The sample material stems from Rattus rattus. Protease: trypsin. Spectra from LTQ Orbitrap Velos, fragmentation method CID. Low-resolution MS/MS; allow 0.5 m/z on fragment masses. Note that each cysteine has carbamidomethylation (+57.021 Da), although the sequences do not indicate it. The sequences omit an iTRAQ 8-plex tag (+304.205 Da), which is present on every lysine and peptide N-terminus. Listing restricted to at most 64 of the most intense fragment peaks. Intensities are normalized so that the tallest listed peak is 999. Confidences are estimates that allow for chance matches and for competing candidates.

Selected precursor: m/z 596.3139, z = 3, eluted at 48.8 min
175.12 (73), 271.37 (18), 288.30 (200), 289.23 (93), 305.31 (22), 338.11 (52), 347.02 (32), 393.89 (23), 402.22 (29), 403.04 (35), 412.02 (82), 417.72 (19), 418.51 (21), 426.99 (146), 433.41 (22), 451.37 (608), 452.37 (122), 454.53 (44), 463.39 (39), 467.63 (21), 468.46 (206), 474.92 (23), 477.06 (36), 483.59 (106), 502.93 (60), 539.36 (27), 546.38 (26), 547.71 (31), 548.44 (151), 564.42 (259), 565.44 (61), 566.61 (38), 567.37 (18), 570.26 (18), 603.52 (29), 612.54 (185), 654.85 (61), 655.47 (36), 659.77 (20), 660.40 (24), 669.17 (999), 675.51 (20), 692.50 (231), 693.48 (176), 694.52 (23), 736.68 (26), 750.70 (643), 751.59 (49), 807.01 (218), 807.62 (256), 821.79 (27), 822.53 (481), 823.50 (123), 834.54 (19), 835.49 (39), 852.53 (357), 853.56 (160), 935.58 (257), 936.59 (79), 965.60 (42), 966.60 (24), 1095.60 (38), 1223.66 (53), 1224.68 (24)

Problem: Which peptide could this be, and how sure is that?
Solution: GTTEEICQIYLR
Est. probability: 99%

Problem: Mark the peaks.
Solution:
b9²⁺	669.17
b10²⁺	750.70
y3	451.37
b5	822.53
y6	852.53
y4 or b3	564.42
b6	935.58
y5	692.50
b11²⁺	807.01
b6²⁺	468.46
y2	288.30
y9²⁺ or b8²⁺	612.54
y6 M+1	853.56
y6²⁺	426.99
b5 M+1	823.50
y3 M+1	452.37
y7²⁺	483.59
b5²⁺	412.02
b6 M+1	936.59
y1	175.12
y7	965.60
y6-NH3	835.49
b2	463.39
b7	1095.60
y7 M+1	966.60
y3-H2O	433.41

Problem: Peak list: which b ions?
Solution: b2, b5, b6, b7, b9, b10 and b11.

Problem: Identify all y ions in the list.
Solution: y1, y2, y3, y5, y6 and y7.